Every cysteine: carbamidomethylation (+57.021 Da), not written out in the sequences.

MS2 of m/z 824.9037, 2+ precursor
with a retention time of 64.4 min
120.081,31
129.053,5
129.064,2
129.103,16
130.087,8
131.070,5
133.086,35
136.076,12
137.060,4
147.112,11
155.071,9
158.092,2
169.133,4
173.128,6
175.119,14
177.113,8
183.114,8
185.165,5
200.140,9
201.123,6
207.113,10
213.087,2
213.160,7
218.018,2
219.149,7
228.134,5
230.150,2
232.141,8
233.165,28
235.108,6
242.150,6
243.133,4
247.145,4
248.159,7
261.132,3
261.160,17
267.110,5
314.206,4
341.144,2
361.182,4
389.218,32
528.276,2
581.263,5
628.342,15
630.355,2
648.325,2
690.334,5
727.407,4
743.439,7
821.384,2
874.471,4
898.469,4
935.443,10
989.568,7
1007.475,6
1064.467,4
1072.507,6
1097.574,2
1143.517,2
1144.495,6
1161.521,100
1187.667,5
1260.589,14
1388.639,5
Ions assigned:
120.08  imm F
158.09  y1-NH3
173.13  int SI-CO
175.12  y1
183.11  int SI-H2O
200.14  int QV-CO
201.12  int SI
228.13  int QV
232.14  y2
233.17  a2
242.15  int IQ
243.13  int IE
261.16  b2
341.14  int PEN
361.18  y3
389.22  b3
581.26  y10^2
821.38  y7
1064.47  y9
1143.52  y10-H2O
1144.50  y10-NH3
1161.52  y10
1260.59  y11
1388.64  y12
Candidate: FIQVPENMSIEEGR
Assignment confidence: 99%
Alternatives: none
Modified residues: none | Calculated monoisotopic mass: 1647.7927 Da | Explained intensity: 55% | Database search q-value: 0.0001 | Source protein: Myotilin (Myot, Q9JIF9) | Protein positions: 250-263 | Protein's organism: Mus musculus | Precursor neutral mass: 1647.793 Da | Residues the ladder does not order: F1-I2, E6-N7, M8-E11

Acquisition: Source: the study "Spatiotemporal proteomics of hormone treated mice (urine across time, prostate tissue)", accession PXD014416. Organism(s): Mus musculus. Sample details: material: prostate; treatment: untreated; time: 8 weeks. The peptides result from digestion with trypsin. Fragmentation: HCD; instrument: Q Exactive.